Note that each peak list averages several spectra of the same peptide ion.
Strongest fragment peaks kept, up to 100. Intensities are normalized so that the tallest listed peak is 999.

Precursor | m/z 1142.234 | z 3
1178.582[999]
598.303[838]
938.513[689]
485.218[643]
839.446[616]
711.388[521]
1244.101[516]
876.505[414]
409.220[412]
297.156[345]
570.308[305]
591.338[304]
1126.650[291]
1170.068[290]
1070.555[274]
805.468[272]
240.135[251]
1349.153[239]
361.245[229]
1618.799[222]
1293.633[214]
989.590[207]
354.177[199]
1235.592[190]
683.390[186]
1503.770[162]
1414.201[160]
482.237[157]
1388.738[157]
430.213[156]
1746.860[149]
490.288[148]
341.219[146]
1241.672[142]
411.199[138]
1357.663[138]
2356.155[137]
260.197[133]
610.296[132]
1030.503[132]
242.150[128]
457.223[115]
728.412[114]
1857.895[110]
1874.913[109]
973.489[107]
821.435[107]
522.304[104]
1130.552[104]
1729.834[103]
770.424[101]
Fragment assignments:
240.135  b3
242.150  int. LQ
260.197  y2
297.156  b4
341.219  int. LQV
354.177  b5
361.245  y3
411.199  int. PAQN
457.223  a6
482.237  int. PAQNA
485.218  b6
490.288  y4
570.308  a7
591.338  y5
598.303  b7
610.296  int. PAQNAQ
683.390  a8
711.388  b8
805.468  y7
821.435  b9-H2O
839.446  b9
876.505  y8
938.513  b10
973.489  y17²⁺
989.590  y9
1030.503  y18²⁺
1126.650  y10
1170.068  y21-NH3²⁺
1178.582  y21²⁺
1235.592  y22-NH3²⁺
1241.672  y11
1244.101  y22²⁺
1293.633  y23²⁺
1349.153  y24-NH3²⁺
1357.663  y24²⁺
1388.738  y12
1414.201  y25²⁺
1503.770  y13
1618.799  y14
1729.834  y15-NH3
1746.860  y15
1857.895  y16-NH3
1874.913  y16
2356.155  y21
Ranked matches: {"PAAGGMLLQVMPAQNAQQDDFDHLATLTETIK": "99%"}
PTMs: none | Theoretical neutral mass: 3423.6803 Da | Explained intensity: 90% | From protein: 33 kDa chaperonin (hslO, P0A6Y5) | Location: 165-196 | Residues the ladder does not order: P1-A3, P12-Q14, T26-L27, I31-K32

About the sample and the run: Sample organism: Escherichia coli. Fragmentation type: HCD.